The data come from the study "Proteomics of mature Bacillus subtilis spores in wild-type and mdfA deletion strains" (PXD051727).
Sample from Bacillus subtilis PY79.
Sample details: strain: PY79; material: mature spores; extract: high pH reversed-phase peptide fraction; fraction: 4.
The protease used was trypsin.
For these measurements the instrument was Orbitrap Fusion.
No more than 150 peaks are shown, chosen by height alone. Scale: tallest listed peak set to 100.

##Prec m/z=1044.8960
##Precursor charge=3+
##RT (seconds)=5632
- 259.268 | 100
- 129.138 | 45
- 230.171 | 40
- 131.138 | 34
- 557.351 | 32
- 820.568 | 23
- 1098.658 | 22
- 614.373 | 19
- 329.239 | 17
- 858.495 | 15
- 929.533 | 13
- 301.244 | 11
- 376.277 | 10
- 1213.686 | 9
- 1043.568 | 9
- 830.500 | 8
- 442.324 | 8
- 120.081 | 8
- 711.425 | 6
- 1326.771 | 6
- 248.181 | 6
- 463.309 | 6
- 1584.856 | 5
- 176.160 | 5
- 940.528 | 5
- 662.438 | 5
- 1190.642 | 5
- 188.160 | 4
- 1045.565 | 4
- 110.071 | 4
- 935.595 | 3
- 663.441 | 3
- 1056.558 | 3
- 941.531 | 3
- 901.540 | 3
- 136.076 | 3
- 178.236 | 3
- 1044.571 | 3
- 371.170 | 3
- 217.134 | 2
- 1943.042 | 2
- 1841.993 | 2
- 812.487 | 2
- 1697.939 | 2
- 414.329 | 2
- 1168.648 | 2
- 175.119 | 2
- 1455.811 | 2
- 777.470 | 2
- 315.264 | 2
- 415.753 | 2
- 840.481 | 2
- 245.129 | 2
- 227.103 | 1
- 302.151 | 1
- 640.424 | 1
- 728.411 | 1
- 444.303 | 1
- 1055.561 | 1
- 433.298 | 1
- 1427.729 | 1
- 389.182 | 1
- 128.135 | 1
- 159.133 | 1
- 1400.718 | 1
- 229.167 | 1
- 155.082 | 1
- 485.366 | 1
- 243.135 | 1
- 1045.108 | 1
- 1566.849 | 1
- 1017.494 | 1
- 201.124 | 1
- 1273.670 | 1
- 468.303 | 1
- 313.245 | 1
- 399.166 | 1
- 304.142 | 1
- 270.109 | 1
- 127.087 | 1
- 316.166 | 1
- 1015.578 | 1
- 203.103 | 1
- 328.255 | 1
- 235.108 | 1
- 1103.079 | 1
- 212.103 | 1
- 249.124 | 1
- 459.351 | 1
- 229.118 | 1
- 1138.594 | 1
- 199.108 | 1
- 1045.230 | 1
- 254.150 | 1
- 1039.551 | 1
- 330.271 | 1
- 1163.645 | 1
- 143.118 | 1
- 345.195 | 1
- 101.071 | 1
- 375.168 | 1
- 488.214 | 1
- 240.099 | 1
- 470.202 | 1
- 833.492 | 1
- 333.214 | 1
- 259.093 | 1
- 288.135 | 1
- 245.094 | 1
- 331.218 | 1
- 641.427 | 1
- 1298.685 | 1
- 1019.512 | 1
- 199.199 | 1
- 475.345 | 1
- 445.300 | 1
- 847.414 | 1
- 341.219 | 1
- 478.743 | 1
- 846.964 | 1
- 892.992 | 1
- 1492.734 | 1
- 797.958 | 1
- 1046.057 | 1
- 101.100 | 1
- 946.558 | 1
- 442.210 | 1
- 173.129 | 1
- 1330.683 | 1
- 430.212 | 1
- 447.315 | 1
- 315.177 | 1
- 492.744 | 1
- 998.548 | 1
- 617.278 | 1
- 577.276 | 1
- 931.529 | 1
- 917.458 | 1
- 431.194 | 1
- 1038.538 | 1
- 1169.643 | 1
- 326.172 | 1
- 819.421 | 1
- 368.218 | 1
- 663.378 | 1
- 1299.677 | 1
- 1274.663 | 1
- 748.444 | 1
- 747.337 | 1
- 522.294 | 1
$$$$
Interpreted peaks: [(376.28, "y1 +K(tmt)"), (463.31, "y2 +S"), (820.57, "y3 +K(tmt)"), (935.60, "y4 +D"), (468.30, "y4++"), (1098.66, "y5 +Y"), (1213.69, "y6 +D"), (1326.77, "y7 +I"), (1455.81, "y8 +E"), (728.41, "y8++"), (1584.86, "y9 +E"), (1697.94, "y10 +I"), (892.99, "y11++ +S"), (1841.99, "y12 +G"), (1943.04, "y13 +T"), (329.24, "b1 +(tmt)-V"), (442.32, "b2 +I"), (557.35, "b3 +D"), (614.37, "b4 +G"), (711.43, "b5 +P"), (858.50, "b6 +F"), (929.53, "b7 +A"), (1190.64, "b9 +NF"), (445.30, "y2-H2O"), (1566.85, "y9-H2O"), (840.48, "b6-H2O"), (1273.67, "b10-H2O"), (301.24, "a1"), (414.33, "a2"), (830.50, "a6"), (901.54, "a7"), (127.09, "int(GP-CO)"), (155.08, "int(GP)"), (173.13, "int(SI-CO)"), (201.12, "int(SI)"), (217.13, "int(PF-CO)"), (229.12, "int(ID)"), (243.14, "int(IE)"), (245.13, "int(PF)"), (249.12, "int(FT)"), (259.09, "int(EE)"), (270.11, "int(DGP)"), (302.15, "int(GPF)"), (316.17, "int(PFA)"), (430.21, "int(PFAN)"), (577.28, "int(PFANF)"), (120.08, "immonium F"), (136.08, "immonium Y"), (230.17, "tag ion"), (128.14, "reporter ion"), (129.14, "reporter ion"), (131.14, "reporter ion"), (1274.66, "b10-H2O M+1")]
What it could be:
1) (tmt)-VIDGPFANFTGSIEEIDYDK(tmt)SK(tmt) 0.99
PTMs: a TMT 6/10/11-plex tag on the N-terminus, a TMT 6/10/11-plex tag on K20 and a TMT 6/10/11-plex tag on K22
Monoisotopic mass: 3131.6635 Da
Mass error: +0.8 ppm
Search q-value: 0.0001
Protein match: Transcription termination/antitermination protein NusG (nusG, Q06795)
Position in protein: 132-153
Observed mass: 3131.666 Da